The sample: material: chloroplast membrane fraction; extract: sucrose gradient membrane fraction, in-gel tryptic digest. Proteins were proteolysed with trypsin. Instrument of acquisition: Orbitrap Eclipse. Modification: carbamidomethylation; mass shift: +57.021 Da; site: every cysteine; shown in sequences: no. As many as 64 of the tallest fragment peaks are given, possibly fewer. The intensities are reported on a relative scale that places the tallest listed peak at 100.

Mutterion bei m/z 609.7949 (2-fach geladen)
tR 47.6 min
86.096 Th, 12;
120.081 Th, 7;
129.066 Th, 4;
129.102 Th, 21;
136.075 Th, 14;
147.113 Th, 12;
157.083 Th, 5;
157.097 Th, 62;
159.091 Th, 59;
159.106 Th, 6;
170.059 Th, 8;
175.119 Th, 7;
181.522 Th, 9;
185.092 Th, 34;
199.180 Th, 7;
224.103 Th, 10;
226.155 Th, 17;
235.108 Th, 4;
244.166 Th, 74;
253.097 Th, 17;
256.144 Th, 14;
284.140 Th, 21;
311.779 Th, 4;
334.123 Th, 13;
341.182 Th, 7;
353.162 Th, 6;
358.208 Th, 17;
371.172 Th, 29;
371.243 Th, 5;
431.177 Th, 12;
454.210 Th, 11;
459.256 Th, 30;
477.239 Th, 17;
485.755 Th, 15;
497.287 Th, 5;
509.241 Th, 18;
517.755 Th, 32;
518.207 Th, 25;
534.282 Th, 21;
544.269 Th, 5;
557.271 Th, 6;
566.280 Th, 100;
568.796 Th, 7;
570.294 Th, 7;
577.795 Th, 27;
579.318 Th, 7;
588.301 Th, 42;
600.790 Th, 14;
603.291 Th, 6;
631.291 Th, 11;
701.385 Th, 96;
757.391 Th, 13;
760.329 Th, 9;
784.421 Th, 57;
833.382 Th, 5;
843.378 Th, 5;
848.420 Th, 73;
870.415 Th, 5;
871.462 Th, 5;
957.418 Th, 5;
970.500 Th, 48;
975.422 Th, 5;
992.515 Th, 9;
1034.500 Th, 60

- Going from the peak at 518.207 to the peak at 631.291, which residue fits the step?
  The residue mass of leucine or isoleucine (L/I) is 113.084, which matches the gap of 113.084.

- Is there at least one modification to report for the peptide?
  Yes. Mods: oxidation on M4.

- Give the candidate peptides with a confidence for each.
  * SPWM[Oxidation]IETNPK (confidence 0.99)

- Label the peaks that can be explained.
  566.280 -> y9^2; 701.385 -> y6; 244.166 -> y2; 848.420 -> y7; 157.097 -> a2; 1034.500 -> y8; 159.091 -> W immonium; 784.421 -> y7-64; 970.500 -> y8-64; 588.301 -> y5; 185.092 -> b2; 517.755 -> y8^2; 459.256 -> y4; 371.172 -> b3; 577.795 -> precursor-64^2; 518.207 -> b4; 284.140 -> internal PW; 534.282 -> y9-64^2; 129.102 -> y1-18; 509.241 -> y8-17^2; 226.155 -> y2-18; 358.208 -> y3; 485.755 -> y8-64^2; 600.790 -> precursor-18^2; 256.144 -> internal PW-28; 334.123 -> internal WM[Oxidation]; 147.113 -> y1; 431.177 -> internal PWM[Oxidation]; 86.096 -> L/I immonium; 631.291 -> b5; 454.210 -> b4-64; 760.329 -> b6; 341.182 -> y3-17; 570.294 -> y5-18; 557.271 -> y9-18^2; 353.162 -> b3-18; 843.378 -> b7-18; 975.422 -> b8; 957.418 -> b8-18

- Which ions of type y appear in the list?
  y1, y2, y3, y4, y5, y6, y7, y8 and y9.

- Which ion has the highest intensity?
  The ion y9^2 accounts for m/z 566.280: the last 9 residues (PWMIETNPK), charge 2+.